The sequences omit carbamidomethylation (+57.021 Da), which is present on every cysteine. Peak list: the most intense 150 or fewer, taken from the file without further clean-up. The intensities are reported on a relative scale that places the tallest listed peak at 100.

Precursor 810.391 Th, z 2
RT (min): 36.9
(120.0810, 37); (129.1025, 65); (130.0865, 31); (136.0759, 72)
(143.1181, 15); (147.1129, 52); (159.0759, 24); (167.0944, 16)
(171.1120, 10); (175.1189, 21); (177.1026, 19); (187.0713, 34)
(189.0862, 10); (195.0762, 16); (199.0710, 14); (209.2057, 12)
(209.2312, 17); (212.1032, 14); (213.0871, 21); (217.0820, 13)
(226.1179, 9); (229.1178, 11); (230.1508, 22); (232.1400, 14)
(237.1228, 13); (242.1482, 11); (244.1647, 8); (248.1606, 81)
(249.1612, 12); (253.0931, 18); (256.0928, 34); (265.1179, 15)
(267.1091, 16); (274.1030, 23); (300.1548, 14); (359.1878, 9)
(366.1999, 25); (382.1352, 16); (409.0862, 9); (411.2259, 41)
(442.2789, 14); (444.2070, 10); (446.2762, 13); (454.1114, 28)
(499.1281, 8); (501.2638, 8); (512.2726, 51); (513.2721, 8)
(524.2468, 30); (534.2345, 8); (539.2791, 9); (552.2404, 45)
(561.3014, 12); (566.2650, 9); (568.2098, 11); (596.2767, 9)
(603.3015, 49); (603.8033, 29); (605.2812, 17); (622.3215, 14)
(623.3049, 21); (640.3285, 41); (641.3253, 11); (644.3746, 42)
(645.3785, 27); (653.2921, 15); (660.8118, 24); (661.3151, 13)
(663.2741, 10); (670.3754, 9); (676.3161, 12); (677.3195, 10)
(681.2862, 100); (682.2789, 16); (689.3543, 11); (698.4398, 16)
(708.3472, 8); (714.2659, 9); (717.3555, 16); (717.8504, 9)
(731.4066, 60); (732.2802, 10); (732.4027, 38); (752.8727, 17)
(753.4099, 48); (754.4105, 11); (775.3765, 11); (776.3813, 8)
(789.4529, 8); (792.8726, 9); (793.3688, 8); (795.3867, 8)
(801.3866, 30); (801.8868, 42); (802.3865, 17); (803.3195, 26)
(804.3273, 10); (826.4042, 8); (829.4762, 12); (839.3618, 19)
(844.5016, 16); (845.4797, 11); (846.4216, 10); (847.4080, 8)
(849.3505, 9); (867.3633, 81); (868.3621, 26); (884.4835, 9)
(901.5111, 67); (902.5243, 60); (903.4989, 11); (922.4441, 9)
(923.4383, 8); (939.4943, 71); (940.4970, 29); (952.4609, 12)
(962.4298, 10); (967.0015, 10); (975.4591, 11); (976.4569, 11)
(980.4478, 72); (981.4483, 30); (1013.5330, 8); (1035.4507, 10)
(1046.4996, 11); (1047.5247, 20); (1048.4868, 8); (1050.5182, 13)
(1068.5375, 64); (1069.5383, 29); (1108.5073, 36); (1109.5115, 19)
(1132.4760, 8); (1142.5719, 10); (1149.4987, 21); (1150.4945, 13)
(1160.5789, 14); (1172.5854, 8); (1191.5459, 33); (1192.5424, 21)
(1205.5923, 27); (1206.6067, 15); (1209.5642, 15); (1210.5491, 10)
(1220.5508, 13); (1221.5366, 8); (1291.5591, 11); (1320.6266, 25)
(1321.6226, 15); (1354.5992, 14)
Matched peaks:
| m/z | ion |
|---|---|
| 129.10 | y1-H2O |
| 130.09 | y1-NH3 |
| 136.08 | Y immonium |
| 147.11 | y1 |
| 159.08 | a2 |
| 187.07 | b2 |
| 229.12 | int. LD |
| 230.15 | y2-H2O |
| 237.12 | int. TY-CO |
| 242.15 | int. IQ |
| 248.16 | y2 |
| 249.16 | y2 13C |
| 253.09 | int. DH |
| 265.12 | int. TY |
| 267.11 | int. HE |
| 300.15 | b3 |
| 382.14 | int. DHE |
| 411.23 | y3 |
| 512.27 | y4 |
| 513.27 | y4 13C |
| 524.25 | a5 |
| 534.23 | b5-H2O |
| 552.24 | b5 |
| 596.28 | b10-H2O(2+) |
| 603.30 | y9(2+) |
| 603.80 | y9(2+) 13C |
| 605.28 | b10(2+) |
| 622.32 | y5-H2O |
| 623.30 | y5-NH3 |
| 640.33 | y5 |
| 653.29 | a6 |
| 660.81 | y10(2+) |
| 661.32 | y10(2+) 13C |
| 663.27 | b6-H2O |
| 681.29 | b6 |
| 708.35 | y11-H2O(2+) |
| 717.36 | y11(2+) |
| 752.87 | y12(2+) |
| 753.41 | y6 |
| 754.41 | y6 13C |
| 801.39 | parent-H2O(2+) |
| 801.89 | parent-NH3(2+) |
| 802.39 | parent-NH3(2+) 13C |
| 849.35 | b7-H2O |
| 867.36 | b7 |
| 868.36 | b7 13C |
| 939.49 | y7 |
| 940.50 | y7 13C |
| 962.43 | b8-H2O |
| 980.45 | b8 |
| 981.45 | b8 13C |
| 1050.52 | y8-H2O |
| 1068.54 | y8 |
| 1069.54 | y8 13C |
| 1108.51 | b9 |
| 1109.51 | b9 13C |
| 1191.55 | b10-H2O |
| 1192.54 | b10-H2O 13C |
| 1205.59 | y9 |
| 1209.56 | b10 |
| 1320.63 | y10 |
| 1321.62 | y10 13C |
| 1354.60 | b11-H2O |
Possible sequences: {"DALDHEWIQTYTK": 0.99}
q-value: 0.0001 | Protein's organism: Toxoplasma gondii | Measured neutral mass: 1618.767 Da | Order not fixed by the main ion series: none

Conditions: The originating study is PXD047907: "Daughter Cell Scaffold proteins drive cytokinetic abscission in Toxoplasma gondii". Taxonomy: Toxoplasma gondii GT1. Digestion was done with trypsin. Measurements were performed with Q Exactive as the instrument.